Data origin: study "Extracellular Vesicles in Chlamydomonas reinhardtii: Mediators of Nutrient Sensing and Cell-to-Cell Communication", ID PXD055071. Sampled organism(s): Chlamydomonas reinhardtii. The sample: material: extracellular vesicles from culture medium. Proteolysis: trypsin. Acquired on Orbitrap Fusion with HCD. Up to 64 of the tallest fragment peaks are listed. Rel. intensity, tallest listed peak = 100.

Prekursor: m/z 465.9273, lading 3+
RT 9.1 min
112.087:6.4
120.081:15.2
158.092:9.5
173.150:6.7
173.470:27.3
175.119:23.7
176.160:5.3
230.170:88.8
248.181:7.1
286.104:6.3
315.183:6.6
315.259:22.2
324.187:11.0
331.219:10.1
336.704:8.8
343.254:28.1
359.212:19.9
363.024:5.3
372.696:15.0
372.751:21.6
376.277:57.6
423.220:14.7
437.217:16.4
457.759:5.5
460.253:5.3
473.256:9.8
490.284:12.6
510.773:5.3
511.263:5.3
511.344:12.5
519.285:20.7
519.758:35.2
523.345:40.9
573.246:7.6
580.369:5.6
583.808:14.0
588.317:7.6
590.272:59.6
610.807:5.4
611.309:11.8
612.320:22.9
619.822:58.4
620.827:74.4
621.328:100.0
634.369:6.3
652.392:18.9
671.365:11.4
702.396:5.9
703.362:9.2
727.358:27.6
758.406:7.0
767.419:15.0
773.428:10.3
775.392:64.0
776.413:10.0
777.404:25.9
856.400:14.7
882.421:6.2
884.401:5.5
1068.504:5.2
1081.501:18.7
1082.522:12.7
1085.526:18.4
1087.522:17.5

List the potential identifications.
(+229.16)-ENRDEFK(+229.16)
Confidence in the match: very strong
Not ruled out: none close

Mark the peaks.
| m/z | ion |
|---|---|
| 376.277 | y1 |
| 523.345 | y2 |
| 652.392 | y3 |
| 767.419 | y4 |
| 519.285 | y6++ |
| 359.212 | b1 |
| 473.256 | b2 |
| 315.183 | b3++ |
| 372.696 | b4++ |
| 437.217 | b5++ |
| 634.369 | y3-H2O |
| 510.773 | y6-NH3++ |
| 727.358 | b4-NH3 |
| 856.400 | b5-NH3 |
| 331.219 | a1 |
| 460.253 | precursor-NH3+++ |
| 112.087 | Imm-R-NH3 |
| 120.081 | Imm-F |
| 230.170 | tag ion |